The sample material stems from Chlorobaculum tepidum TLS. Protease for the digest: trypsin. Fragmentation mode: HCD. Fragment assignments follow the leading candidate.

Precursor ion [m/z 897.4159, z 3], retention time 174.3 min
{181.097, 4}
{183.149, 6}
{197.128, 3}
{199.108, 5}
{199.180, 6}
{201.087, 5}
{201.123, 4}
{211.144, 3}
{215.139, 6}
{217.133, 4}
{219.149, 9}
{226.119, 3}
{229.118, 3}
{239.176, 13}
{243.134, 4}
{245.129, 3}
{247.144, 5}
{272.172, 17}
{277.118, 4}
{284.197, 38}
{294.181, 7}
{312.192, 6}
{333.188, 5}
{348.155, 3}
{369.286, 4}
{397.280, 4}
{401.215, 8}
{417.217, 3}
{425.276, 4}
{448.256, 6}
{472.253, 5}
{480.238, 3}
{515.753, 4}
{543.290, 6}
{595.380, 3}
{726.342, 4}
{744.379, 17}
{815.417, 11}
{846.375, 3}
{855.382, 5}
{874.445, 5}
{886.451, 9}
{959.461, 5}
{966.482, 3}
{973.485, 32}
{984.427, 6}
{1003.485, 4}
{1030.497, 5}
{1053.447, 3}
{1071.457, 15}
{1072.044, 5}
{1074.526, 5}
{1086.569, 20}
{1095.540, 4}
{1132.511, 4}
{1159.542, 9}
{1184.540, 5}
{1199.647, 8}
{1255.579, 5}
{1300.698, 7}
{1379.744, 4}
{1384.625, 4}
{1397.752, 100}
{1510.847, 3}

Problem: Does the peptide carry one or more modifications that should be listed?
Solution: Yes - oxidation on M2.

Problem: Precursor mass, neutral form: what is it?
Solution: Evaluating 3 × (m/z − 1.00728) gives 2689.226 Da.

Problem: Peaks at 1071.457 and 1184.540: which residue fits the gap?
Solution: Between the peaks lies a gap of 113.083, matching leucine or isoleucine (L/I), for which the residue mass is 113.084.

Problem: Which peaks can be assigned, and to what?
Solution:
333.188 y3
726.342 y6
855.382 y7
984.427 y8
1071.457 y9
1184.540 y10
1255.579 y11
1384.625 y12
846.375 b7
959.461 b8
480.238 b8^2
1030.497 b9
515.753 b9^2
1159.542 b10
1053.447 y9-18
1095.540 b10-64

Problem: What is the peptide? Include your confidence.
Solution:
#1 AM[+15.9949]NRDELLAEFEAISEEYTETGR - 0.99